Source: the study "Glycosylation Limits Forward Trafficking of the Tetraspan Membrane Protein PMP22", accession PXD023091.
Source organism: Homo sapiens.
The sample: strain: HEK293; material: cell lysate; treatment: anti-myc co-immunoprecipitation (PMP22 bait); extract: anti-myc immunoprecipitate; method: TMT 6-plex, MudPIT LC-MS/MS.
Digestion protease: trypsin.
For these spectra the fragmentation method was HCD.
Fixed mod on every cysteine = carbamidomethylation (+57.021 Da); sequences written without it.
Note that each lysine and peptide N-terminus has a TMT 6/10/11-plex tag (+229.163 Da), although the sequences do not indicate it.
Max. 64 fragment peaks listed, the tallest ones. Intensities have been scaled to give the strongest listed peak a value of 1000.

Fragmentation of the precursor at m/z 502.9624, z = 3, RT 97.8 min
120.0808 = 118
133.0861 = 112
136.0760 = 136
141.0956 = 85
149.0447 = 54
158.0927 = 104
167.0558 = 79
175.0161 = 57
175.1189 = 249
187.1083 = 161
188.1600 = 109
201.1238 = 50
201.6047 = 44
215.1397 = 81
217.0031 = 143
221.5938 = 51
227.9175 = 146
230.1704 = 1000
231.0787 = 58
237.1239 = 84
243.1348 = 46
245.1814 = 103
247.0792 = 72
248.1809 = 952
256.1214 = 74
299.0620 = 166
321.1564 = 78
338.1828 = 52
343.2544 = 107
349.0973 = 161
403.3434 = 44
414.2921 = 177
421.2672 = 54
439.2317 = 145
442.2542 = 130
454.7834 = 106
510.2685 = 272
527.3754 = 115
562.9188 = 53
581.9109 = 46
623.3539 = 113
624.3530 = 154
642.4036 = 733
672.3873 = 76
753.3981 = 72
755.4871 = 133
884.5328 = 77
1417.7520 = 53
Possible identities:
1) LALDIEIATYR (0.50)
2) LALDLEIATYR (0.50)
The I/L forms fit the peaks equally well.
Fragment assignments, taking the likeliest candidate: imm. Y 136.08, y1-NH3 158.09, y1 175.12, intact tag 230.17, y2-NH3 321.16, y2 338.18, b1 343.25, b2 414.29, y3 439.23, y4 510.27, b3 527.38, y5 623.35, b4 642.40, b5 755.49, b6 884.53